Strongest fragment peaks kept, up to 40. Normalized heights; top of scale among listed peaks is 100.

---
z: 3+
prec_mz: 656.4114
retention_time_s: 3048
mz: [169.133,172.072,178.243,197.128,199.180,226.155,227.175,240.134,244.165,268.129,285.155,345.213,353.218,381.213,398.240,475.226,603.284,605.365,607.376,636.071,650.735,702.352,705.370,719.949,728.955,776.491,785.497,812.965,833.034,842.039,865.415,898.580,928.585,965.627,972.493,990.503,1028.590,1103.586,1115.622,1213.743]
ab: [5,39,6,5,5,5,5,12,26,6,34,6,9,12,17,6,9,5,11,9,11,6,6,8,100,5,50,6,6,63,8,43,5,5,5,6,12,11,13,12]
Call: (+43.01)-QILLPFRKPLIIFTPK, probable
Precursor mass error: -0.4 ppm
Explained peaks: 172.072 = b(1); 199.180 = internal IL-CO; 226.155 = y(2)-H2O; 227.175 = internal IL; 244.165 = y(2); 268.129 = b(2)-NH3; 285.155 = b(2); 345.213 = y(3); 381.213 = b(3)-NH3; 398.240 = b(3); 605.365 = y(5); 650.735 = prec-NH3 3+; 719.949 = y(12)-H2O 2+; 728.955 = y(12) 2+; 776.491 = y(13)-H2O 2+; 785.497 = y(13) 2+; 833.034 = y(14)-H2O 2+; 842.039 = y(14) 2+; 898.580 = y(15) 2+; 928.585 = y(8)

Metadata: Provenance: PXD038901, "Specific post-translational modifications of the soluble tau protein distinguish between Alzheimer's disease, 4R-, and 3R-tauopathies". Organism: Homo sapiens. Experimental condition: material: post mortem brain cortex. Proteins were digested with trypsin. Mass spectrometer: Orbitrap Fusion Lumos. Fragmentation method: HCD.